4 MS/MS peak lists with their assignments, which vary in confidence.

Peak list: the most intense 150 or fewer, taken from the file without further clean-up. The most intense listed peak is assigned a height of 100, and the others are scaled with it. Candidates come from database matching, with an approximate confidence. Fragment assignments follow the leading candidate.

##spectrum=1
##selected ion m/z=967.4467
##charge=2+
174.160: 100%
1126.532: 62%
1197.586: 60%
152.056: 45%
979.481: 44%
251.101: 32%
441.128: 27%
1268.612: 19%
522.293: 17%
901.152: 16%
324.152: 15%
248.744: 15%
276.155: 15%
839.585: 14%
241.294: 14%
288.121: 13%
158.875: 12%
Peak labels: 276.155 is y2 +EK, 522.293 is y4 +FV, 979.481 is y9, 1126.532 is y10 +F, 1197.586 is y11 +A, 1268.612 is y12 +A, 251.101 is b2 +SY, 288.121 is internal SEA
Peptide call: SYSEAQAAFGDGS(+27.99)LFVEK (0.35)
Neutral mass: 1932.879 Da

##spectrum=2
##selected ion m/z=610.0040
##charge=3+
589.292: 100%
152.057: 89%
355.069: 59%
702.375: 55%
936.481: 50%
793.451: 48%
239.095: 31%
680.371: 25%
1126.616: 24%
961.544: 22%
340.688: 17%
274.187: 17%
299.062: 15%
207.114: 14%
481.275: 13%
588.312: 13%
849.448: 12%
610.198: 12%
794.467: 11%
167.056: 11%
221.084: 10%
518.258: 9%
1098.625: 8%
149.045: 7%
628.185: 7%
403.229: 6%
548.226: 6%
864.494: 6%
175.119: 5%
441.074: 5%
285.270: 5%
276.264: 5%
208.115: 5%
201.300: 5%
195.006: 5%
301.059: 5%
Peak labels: 175.119 is y1 +R, 274.187 is y2 +V, 403.229 is y3 +Q(+0.98), 518.258 is y4 +D, 589.292 is y5 +A, 702.375 is y6 +I, 849.448 is y7 +F, 936.481 is y8 +S, 680.371 is b6, 340.688 is b6^2, 793.451 is b7 +L, 1126.616 is b10 +VSF, 961.544 is b9-H2O, 481.275 is b9-H2O^2, 1098.625 is a10
Peptide call: TPIRPDLVSFIADQ(+0.98)VR (0.99)
PTMs: deamidation on Q14; Chemical formula: C82H134N22O25; Precursor mass error: +0.6 ppm; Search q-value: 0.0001; Neutral mass: 1826.990 Da; Order taken from the database: T1-D6

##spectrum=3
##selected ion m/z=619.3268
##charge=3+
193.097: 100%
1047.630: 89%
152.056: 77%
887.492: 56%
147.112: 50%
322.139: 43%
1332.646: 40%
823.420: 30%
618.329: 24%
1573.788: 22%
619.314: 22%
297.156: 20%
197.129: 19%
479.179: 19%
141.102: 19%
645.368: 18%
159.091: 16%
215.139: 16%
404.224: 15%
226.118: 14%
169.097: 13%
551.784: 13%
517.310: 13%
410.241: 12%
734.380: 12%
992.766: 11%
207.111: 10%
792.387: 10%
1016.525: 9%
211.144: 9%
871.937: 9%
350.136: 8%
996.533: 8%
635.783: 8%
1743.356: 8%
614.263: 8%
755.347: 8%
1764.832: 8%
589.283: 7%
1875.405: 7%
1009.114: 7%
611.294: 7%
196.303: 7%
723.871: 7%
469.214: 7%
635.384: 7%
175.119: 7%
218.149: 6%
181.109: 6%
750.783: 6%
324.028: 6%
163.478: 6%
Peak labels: 147.112 is y1 +K, 551.784 is y9^2, 1332.646 is y11 +TE, 1573.788 is y14 +GAI, 211.144 is b2 +IP, 410.241 is b5 +AGA, 723.871 is b14^2
Peptide call: IPAGAITEGQEHEIYVK at M+1 (0.75)
Neutral mass: 1854.959 Da (M+1 peak)

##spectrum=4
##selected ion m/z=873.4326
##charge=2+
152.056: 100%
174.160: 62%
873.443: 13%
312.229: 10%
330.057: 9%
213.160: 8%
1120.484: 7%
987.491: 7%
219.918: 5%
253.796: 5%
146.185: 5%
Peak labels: 1120.484 is y9, 213.160 is b2 +LV, 312.229 is b3 +V
Peptide call: LVVVVDGLDNC(+57.02)EQER at M+1 (0.60)
Neutral mass: 1744.851 Da (M+1 peak)

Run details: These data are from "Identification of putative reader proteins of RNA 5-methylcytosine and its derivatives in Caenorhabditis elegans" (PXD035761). The specimen is from Caenorhabditis elegans. The proteins were cleaved with trypsin. The spectra were recorded on Q Exactive. Peaks come from MaxQuant's processed lists, in which most multiply charged fragments are given as 1+.